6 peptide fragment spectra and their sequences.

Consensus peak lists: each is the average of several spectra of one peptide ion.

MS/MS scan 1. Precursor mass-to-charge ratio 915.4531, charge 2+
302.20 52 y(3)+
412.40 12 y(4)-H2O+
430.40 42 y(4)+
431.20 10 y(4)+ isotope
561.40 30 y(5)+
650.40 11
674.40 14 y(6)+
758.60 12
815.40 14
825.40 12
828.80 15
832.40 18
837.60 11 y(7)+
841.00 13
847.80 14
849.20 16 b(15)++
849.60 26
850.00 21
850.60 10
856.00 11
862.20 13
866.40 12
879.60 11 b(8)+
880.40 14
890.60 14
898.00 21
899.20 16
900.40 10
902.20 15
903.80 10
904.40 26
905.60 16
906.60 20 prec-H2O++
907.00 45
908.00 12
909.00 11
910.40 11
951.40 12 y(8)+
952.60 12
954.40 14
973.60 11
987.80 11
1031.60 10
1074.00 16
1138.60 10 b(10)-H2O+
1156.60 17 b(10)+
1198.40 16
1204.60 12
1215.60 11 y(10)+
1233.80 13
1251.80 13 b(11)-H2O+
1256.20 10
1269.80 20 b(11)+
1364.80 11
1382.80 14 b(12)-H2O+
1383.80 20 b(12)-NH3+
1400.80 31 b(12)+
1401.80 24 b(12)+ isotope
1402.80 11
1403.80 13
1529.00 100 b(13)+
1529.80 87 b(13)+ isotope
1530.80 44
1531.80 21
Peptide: SLIETATYNYIMKPAD
How sure: 99%

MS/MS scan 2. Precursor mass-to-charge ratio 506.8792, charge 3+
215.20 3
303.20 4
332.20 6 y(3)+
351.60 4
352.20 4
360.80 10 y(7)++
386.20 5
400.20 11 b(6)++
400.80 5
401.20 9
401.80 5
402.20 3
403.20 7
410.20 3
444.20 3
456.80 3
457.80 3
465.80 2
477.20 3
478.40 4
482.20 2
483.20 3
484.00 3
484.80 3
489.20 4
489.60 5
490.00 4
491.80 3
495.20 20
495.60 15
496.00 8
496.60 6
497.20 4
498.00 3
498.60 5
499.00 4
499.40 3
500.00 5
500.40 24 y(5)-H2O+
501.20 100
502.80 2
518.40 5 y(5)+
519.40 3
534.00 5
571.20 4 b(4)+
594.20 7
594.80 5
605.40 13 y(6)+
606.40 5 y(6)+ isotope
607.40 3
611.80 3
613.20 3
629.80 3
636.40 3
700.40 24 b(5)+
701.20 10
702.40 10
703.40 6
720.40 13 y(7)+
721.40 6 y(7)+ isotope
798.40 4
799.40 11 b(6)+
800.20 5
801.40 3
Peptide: YDYEEVDSDAANK
How sure: 99%

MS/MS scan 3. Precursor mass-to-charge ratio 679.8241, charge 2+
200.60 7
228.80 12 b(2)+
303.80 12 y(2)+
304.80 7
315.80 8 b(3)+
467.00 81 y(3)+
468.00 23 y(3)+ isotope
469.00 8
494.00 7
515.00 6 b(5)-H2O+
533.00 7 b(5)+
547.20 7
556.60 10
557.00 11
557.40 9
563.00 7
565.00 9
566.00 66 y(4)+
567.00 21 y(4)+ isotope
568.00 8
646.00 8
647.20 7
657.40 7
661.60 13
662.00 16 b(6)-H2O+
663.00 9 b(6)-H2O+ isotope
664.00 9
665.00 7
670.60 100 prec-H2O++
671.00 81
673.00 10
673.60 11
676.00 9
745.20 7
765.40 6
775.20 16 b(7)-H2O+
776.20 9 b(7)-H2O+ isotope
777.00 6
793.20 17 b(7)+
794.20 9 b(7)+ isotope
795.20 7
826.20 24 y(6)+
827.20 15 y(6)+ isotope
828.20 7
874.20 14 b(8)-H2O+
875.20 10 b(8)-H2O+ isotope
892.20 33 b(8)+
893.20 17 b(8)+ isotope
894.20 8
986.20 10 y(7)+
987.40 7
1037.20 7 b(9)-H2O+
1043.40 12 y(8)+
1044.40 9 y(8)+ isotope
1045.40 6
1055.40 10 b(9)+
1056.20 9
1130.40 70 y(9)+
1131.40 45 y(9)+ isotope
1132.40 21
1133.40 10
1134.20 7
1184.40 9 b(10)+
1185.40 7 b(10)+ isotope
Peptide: VESGC(cam)FIVYER
How sure: 99%

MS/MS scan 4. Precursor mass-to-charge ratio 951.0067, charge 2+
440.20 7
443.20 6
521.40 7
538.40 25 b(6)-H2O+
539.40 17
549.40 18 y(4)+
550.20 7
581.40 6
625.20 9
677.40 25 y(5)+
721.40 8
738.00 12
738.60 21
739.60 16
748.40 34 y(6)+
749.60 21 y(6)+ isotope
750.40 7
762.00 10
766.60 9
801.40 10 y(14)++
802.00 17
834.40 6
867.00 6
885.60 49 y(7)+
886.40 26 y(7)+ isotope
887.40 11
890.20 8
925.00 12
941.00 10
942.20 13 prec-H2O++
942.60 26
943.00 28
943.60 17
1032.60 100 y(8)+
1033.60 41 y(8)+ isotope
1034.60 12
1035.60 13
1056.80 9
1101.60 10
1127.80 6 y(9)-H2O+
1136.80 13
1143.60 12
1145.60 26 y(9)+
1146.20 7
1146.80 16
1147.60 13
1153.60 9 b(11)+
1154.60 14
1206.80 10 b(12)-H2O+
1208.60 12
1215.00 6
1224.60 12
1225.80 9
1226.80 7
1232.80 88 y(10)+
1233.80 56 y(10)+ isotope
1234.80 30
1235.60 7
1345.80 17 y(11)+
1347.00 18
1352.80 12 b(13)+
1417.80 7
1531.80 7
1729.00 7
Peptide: SVIANAISIFHAQTC(cam)IR
How sure: 99%

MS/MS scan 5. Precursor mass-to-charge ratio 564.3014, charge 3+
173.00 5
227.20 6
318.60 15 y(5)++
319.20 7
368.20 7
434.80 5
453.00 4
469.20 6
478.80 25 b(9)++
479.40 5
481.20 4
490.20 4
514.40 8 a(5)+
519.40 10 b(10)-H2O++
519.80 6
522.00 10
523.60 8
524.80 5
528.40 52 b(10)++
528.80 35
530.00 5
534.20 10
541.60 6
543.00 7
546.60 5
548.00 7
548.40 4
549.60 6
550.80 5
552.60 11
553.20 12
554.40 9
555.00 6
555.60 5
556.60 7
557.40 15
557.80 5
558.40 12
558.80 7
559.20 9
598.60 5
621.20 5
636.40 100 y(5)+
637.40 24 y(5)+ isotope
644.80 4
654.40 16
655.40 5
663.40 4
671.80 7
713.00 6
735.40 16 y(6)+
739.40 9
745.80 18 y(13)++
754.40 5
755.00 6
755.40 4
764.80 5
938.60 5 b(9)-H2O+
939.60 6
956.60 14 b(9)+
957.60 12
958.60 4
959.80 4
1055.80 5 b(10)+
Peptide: SILDLEDGLVPQTYK
How sure: 90%

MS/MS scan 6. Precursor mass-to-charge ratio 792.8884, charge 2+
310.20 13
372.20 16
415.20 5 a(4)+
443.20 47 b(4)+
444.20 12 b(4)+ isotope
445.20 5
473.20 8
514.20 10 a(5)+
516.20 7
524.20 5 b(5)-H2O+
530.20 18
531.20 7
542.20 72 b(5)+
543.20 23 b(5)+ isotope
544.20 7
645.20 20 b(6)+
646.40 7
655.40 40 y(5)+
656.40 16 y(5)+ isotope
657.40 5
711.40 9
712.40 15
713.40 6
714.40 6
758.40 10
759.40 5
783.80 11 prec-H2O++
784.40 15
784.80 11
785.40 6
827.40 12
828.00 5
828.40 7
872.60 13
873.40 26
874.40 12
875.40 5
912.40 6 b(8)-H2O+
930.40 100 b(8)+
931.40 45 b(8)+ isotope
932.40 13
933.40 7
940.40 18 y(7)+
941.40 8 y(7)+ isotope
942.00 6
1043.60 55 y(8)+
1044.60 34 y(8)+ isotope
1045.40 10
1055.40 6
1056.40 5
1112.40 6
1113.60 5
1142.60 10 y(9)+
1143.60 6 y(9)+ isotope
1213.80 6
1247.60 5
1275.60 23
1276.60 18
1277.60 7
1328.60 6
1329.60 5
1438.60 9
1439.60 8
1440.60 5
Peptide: VIVMVCREFEM(ox)GR
How sure: 90%

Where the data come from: In terms of species, the sample is from Danio rerio. Method used for fragmentation: CID. Fragment m/z values are accurate only to about 0.5.